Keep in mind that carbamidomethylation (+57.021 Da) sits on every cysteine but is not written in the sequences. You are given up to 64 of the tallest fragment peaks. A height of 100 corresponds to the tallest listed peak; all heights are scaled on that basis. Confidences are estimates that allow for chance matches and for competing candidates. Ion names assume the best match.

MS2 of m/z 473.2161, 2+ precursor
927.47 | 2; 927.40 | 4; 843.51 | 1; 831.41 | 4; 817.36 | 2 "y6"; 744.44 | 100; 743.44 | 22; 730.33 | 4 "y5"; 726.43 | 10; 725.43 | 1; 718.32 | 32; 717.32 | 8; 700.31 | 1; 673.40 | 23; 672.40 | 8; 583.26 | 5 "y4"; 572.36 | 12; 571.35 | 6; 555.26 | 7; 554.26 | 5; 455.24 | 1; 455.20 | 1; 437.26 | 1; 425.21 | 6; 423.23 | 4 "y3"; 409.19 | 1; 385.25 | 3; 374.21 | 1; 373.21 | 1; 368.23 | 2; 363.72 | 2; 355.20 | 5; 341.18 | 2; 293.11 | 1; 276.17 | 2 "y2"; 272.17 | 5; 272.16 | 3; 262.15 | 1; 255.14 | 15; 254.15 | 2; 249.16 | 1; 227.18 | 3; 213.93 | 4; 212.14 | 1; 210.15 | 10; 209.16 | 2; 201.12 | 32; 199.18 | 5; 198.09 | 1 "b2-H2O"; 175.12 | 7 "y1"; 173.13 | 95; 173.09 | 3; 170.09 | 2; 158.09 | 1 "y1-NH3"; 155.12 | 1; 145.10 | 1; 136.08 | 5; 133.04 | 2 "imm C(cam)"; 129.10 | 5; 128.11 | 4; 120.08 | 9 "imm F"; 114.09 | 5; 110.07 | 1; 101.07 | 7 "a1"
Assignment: QSFCFTR
Conf.: highly likely, 90%
PTMs: only the fixed ones
Molecular formula: C41H60N12O12S
Share of listed intensity explained: 8%
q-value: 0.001
Neutral mass: 944.418 Da

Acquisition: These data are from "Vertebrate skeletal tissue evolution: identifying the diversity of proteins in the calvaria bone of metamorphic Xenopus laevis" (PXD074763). The specimen is from Xenopus laevis. Conditions of this sample: material: calvaria bone (frontoparietal); time: stage NF60 (metamorphic tadpole). Proteolysis: trypsin. Instrument | Q Exactive HF-X. Charge deconvolution was applied to those fragments whose charge was readable.